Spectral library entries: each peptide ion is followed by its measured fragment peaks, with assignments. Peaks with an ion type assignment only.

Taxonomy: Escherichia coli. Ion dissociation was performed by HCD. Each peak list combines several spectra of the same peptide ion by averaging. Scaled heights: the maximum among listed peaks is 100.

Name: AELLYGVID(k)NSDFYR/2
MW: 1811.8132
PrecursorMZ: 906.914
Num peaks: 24
102.055 8 imm(E)
112.087 13 imm(R-NH3)
120.081 41 imm(F)
136.076 46 imm(Y)
158.093 17 y1-NH3+
173.092 15 a2+
175.119 100 y1+
201.087 47 b2+
215.139 12 internal-EL-CO
243.134 8 internal-EL
314.172 26 b3+
321.156 19 y2-NH3+
338.182 15 y2+
468.225 7 y3-NH3+
485.251 80 y3+
583.249 22 y4-NH3+
584.260 8 y4-NH3+ iso1
600.276 11 y4+
669.297 7 y5-H2O+
687.310 8 y5+
784.325 32 y6-NH3+
801.353 32 y6+
806.870 10 y13++
897.902 17 precursor-H2O++
Posterior probability: 0.98

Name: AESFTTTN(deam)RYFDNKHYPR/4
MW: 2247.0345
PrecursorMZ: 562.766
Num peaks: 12
173.094 100 a2+
175.120 45 y1+
201.089 72 b2+
272.172 18 y2+
407.722 26 y6++
435.239 25 y3+
572.295 40 y4+
654.324 36 y15+++
683.331 44 y16+++
806.392 33 y12++
814.435 18 y6+
856.918 30 y13++
Posterior probability: 0.98